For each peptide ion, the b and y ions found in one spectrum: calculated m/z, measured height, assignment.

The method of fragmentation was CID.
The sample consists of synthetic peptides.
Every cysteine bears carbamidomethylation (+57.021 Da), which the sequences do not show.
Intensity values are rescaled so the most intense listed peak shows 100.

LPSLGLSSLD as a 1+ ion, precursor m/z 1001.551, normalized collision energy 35
888.47 = 84 = y9
868.51 = 100 = b9
791.41 = 16 = y8
755.43 = 30 = b8
704.38 = 7 = y7
668.40 = 15 = b7
591.30 = 8 = y6
581.37 = 26 = b6
468.28 = 24 = b5
421.19 = 2 = y4
411.26 = 3 = b4
334.16 = 1 = y3
298.18 = 1 = b3

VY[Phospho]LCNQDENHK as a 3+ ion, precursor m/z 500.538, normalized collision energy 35
973.35 = 4 = b7
884.39 = 5 = y7
858.32 = 3 = b6
770.34 = 8 = y6
730.26 = 10 = b5
700.77 = 47 = y10^2
677.25 = 13 = b10^2
642.28 = 57 = y5
616.22 = 31 = b4
579.25 = 100 = y9^2
527.26 = 20 = y4
522.71 = 19 = y8^2
456.19 = 34 = b3
442.70 = 11 = y7^2
398.21 = 11 = y3
385.68 = 8 = y6^2
343.11 = 47 = b2
321.65 = 4 = y5^2
284.17 = 3 = y2
264.13 = 5 = y4^2
199.61 = 3 = y3^2
147.11 = 2 = y1

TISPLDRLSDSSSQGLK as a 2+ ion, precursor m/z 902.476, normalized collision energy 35
1657.84 = 16 = b16
1544.76 = 7 = b15
1502.78 = 5 = y14
1487.73 = 9 = b14
1359.68 = 5 = b13
1292.64 = 4 = y12
1272.64 = 9 = b12
1185.61 = 9 = b11
1177.62 = 27 = y11
1098.58 = 100 = b10
1021.52 = 9 = y10
983.55 = 9 = b9
908.43 = 4 = y9
896.52 = 4 = b8
829.42 = 15 = b16^2
821.40 = 11 = y8
795.41 = 55 = y15^2
783.44 = 11 = b7
772.88 = 11 = b15^2
751.89 = 36 = y14^2
744.37 = 4 = b14^2
706.37 = 95 = y7
703.37 = 4 = y13^2
680.34 = 5 = b13^2
646.83 = 4 = y12^2
636.83 = 4 = b12^2
627.33 = 5 = b6
619.34 = 7 = y6
593.31 = 4 = b11^2
589.31 = 18 = y11^2
532.31 = 9 = y5
512.31 = 2 = b5
492.28 = 2 = b9^2
445.28 = 2 = y4
317.22 = 4 = y3

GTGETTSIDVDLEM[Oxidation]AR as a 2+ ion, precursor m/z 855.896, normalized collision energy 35
1536.67 = 2 = b15
1465.64 = 2 = b14
1366.65 = 14 = y12
1318.60 = 4 = b13
1265.60 = 23 = y11
1189.56 = 5 = b12
1164.56 = 38 = y10
1077.52 = 35 = y9
1076.47 = 7 = b11
964.44 = 100 = y8
961.45 = 9 = b10
849.41 = 8 = y7
827.39 = 2 = y15^2
776.86 = 3 = y14^2
750.35 = 49 = y6
748.35 = 2 = y13^2
747.35 = 11 = b8
683.83 = 1 = y12^2
635.32 = 19 = y5
634.27 = 2 = b7
547.24 = 3 = b6
522.23 = 14 = y4
446.19 = 3 = b5
393.19 = 7 = y3
345.14 = 2 = b4

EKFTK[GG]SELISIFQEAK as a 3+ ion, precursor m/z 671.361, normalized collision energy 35
1190.64 = 2 = b9
1077.56 = 6 = b8
1048.60 = 6 = y9
964.47 = 4 = b7
935.52 = 25 = y8
933.49 = 22 = b15^2
897.97 = 14 = b14^2
877.97 = 12 = y14^2
835.43 = 3 = b6
833.45 = 11 = b13^2
822.44 = 85 = y7
804.44 = 4 = y13^2
769.42 = 19 = b12^2
753.91 = 2 = y12^2
748.40 = 5 = b5
735.40 = 27 = y6
695.88 = 33 = b11^2
639.34 = 17 = b10^2
632.84 = 4 = y11^2
622.32 = 66 = y5
595.82 = 100 = b9^2
539.28 = 21 = b8^2
524.81 = 3 = y9^2
506.26 = 4 = b4
482.74 = 18 = b7^2
475.25 = 12 = y4
468.26 = 11 = y8^2
411.72 = 3 = y7^2
405.21 = 2 = b3
347.19 = 5 = y3
311.66 = 1 = y5^2
258.14 = 1 = b2
218.15 = 2 = y2

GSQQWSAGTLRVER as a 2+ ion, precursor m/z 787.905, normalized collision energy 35
1400.69 = 100 = b13
1271.65 = 9 = b12
1174.63 = 7 = y10
1172.58 = 19 = b11
1016.48 = 2 = b10
988.55 = 14 = y9
903.40 = 2 = b9
901.52 = 9 = y8
830.48 = 10 = y7
773.46 = 14 = y6
759.39 = 6 = y13^2
745.33 = 10 = b7
715.88 = 10 = y12^2
700.85 = 3 = b13^2
674.29 = 10 = b6
672.42 = 7 = y5
651.85 = 18 = y11^2
636.33 = 2 = b12^2
587.26 = 28 = b5
586.79 = 3 = b11^2
559.33 = 11 = y4
494.78 = 9 = y9^2
451.26 = 5 = y8^2
415.75 = 2 = y7^2
403.23 = 18 = y3
401.18 = 9 = b4
304.16 = 7 = y2
273.12 = 3 = b3

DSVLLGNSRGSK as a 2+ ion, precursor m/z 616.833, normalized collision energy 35
1086.55 = 5 = b11
1030.60 = 1 = y10
999.52 = 2 = b10
942.50 = 5 = b9
931.53 = 21 = y9
818.45 = 57 = y8
786.40 = 1 = b8
705.36 = 100 = y7
648.34 = 9 = y6
585.32 = 3 = b6
559.32 = 58 = y11^2
534.30 = 5 = y5
528.30 = 9 = b5
515.80 = 14 = y10^2
500.26 = 8 = b10^2
466.27 = 31 = y9^2
415.22 = 22 = b4
409.73 = 7 = y8^2
302.13 = 20 = b3
291.17 = 2 = y3

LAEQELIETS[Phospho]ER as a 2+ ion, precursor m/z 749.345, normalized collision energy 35
1323.57 = 3 = b11
1313.56 = 2 = y10
1184.52 = 5 = y9
1056.46 = 20 = y8
1027.53 = 20 = b9
927.42 = 75 = y7
926.48 = 54 = b8
814.33 = 99 = y6
797.44 = 81 = b7
701.25 = 33 = y5
692.80 = 9 = y11^2
684.36 = 100 = b6
657.28 = 19 = y10^2
592.76 = 6 = y9^2
572.21 = 53 = y4
571.27 = 36 = b5
528.73 = 3 = y8^2
471.16 = 40 = y3
464.21 = 1 = y7^2
442.23 = 12 = b4
314.17 = 9 = b3
304.16 = 14 = y2

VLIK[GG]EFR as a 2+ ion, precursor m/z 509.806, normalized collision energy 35
919.54 = 1 = y6
844.49 = 7 = b6
806.45 = 38 = y5
697.42 = 8 = b5
693.37 = 39 = y4
568.38 = 10 = b4
460.27 = 19 = y6^2
451.23 = 20 = y3
422.75 = 2 = b6^2
403.73 = 100 = y5^2
347.19 = 3 = y4^2
326.24 = 4 = b3
322.19 = 12 = y2
213.16 = 17 = b2
175.12 = 8 = y1

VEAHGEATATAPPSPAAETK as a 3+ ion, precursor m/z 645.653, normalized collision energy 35
1038.49 = 29 = b11
968.50 = 2 = y10
967.45 = 2 = b10
897.47 = 84 = y9
866.40 = 2 = b9
844.40 = 3 = b18^2
800.41 = 8 = y8
694.32 = 1 = b7
616.33 = 1 = y6
568.27 = 4 = b12^2
519.75 = 48 = b11^2
484.76 = 8 = y10^2
449.24 = 100 = y9^2
248.16 = 2 = y2

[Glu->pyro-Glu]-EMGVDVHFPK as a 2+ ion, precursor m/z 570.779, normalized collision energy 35
994.45 = 25 = b9
898.48 = 28 = y8
897.39 = 61 = b8
841.46 = 4 = y7
750.32 = 59 = b7
742.39 = 100 = y6
627.36 = 59 = y5
613.27 = 13 = b6
528.29 = 100 = y4
515.26 = 27 = y9^2
514.20 = 75 = b5
497.73 = 19 = b9^2
449.74 = 39 = y8^2
421.23 = 14 = y7^2
399.17 = 27 = b4
391.23 = 60 = y3
375.67 = 6 = b7^2
371.70 = 52 = y6^2
314.18 = 9 = y5^2
300.10 = 8 = b3
244.17 = 43 = y2
243.08 = 13 = b2

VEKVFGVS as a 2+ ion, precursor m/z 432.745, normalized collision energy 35
765.41 = 18 = y7
759.44 = 65 = b7
660.37 = 13 = b6
636.37 = 100 = y6
603.35 = 18 = b5
508.28 = 5 = y5
456.28 = 14 = b4
409.21 = 16 = y4
383.21 = 2 = y7^2
380.22 = 62 = b7^2
357.21 = 26 = b3
330.69 = 2 = b6^2
318.69 = 2 = y6^2
302.18 = 9 = b5^2
262.14 = 5 = y3
229.12 = 39 = b2
205.12 = 5 = y2

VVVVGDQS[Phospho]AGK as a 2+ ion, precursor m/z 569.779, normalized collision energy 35
1039.48 = 1 = y10
992.44 = 16 = b10
940.41 = 63 = y9
935.42 = 2 = b9
864.39 = 2 = b8
841.35 = 66 = y8
742.28 = 100 = y7
697.39 = 3 = b7
685.26 = 13 = y6
520.24 = 64 = y10^2
470.71 = 74 = y9^2
454.30 = 7 = b5
442.17 = 7 = y4
421.18 = 5 = y8^2
397.28 = 32 = b4
371.64 = 6 = y7^2
343.13 = 1 = y6^2
298.21 = 49 = b3
275.17 = 2 = y3
204.13 = 3 = y2
199.14 = 40 = b2